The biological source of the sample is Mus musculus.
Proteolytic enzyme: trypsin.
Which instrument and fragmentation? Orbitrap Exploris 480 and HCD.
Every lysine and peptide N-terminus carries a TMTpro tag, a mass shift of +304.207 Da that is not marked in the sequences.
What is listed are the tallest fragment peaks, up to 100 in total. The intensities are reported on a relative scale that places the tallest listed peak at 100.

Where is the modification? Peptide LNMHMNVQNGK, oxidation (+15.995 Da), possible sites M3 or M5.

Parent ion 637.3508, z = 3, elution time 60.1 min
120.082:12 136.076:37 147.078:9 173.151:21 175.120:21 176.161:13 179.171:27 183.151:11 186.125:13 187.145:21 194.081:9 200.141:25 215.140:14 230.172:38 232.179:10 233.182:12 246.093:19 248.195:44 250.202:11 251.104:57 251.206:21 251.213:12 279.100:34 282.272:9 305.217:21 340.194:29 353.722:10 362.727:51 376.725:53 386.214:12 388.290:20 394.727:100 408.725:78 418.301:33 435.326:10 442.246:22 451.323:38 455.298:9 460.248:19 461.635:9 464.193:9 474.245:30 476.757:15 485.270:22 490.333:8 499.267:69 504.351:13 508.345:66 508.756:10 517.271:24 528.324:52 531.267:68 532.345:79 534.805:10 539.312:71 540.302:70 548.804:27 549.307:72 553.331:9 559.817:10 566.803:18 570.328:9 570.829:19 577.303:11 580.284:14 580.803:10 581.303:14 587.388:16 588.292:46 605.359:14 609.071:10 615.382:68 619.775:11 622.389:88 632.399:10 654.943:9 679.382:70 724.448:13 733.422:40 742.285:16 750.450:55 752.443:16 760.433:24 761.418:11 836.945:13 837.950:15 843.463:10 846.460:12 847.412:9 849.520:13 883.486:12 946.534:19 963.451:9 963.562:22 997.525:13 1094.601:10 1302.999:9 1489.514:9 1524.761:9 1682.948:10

The modification is located at M3, i.e. LNM(ox)HMNVQNGK. On the basis of b4^2+ at 408.725, b3 at 679.382 and y7 at 1094.601, the site that fits is M3, not M5.

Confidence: 99%
Peak identities:
tag ion	305.22
b4^2+	408.73
b1	418.30
y1	451.32
b5^2+	474.25
y2-18	490.33
a2	504.35
y2	508.35
b6^2+	531.27
b2	532.35
b7^2+	580.80
b7^2+ iso1	581.30
y3-17	605.36
b3-64	615.38
y3	622.39
b3	679.38
y4-17	733.42
y4	750.45
b4-64	752.44
y5	849.52
b5-64	883.49
y6-17	946.53
y6	963.56
b6-64	997.53
y7	1094.60